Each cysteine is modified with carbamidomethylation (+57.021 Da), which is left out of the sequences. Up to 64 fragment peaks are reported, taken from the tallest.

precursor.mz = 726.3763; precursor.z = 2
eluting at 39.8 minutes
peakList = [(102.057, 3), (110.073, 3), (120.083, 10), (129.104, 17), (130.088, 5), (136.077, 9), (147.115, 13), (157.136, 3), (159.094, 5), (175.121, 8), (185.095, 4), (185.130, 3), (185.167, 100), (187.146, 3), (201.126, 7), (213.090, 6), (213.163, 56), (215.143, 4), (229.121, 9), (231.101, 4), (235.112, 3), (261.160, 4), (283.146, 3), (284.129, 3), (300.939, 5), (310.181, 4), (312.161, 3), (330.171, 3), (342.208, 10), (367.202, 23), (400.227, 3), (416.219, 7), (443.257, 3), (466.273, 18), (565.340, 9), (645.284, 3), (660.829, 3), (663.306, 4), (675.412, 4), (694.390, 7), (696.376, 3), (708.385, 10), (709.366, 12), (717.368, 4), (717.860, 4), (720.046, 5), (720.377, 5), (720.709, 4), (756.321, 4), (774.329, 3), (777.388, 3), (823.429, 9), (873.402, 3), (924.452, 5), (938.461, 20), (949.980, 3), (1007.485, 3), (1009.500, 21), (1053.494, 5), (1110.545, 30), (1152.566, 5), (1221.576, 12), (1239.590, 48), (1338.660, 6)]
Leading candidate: IVETADEEVVGYK (prob. 99%)
Mods: none
Molecular formula: C64H102N14O24
Monoisotopic mass: 1450.7191 Da
Precursor mass error: +13.0 ppm
Explained intensity: 75%
Bonds covered: 12 of 12
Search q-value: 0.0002
Protein match: Uncharacterized protein (RAK27_04780, A0AAW9JR22)
Position in protein: 150-162
Taxon: Carnobacterium maltaromaticum
Measured neutral mass: 1450.738 Da
Order not shown by the fragments: none
Peaks accounted for: 102.057 Imm-E, 129.104 y1-H2O, 130.088 y1-NH3, 136.077 Imm-Y, 147.115 y1, 185.167 a2, 201.126 int(VE-CO), 213.090 int(ET-H2O), 213.163 b2, 229.121 int(VE), 231.101 int(ET), 310.181 y2, 312.161 int(VET-H2O), 330.171 int(VET), 342.208 b3, 367.202 y3, 443.257 b4, 466.273 y4, 565.340 y5, 660.829 y12-H2O++, 694.390 y6, 717.368 precursor-H2O++, 717.860 precursor-NH3++, 823.429 y7, 938.461 y8, 1009.500 y9, 1110.545 y10, 1221.576 y11-H2O, 1239.590 y11, 1338.660 y12

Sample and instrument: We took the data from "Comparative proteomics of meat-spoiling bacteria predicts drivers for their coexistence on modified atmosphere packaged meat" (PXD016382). Conditions of this sample: material: bacterial cells; medium: meat simulation medium; time: exponential growth phase. Protease used: trypsin. Which instrument and fragmentation? Q Exactive HF-X and HCD.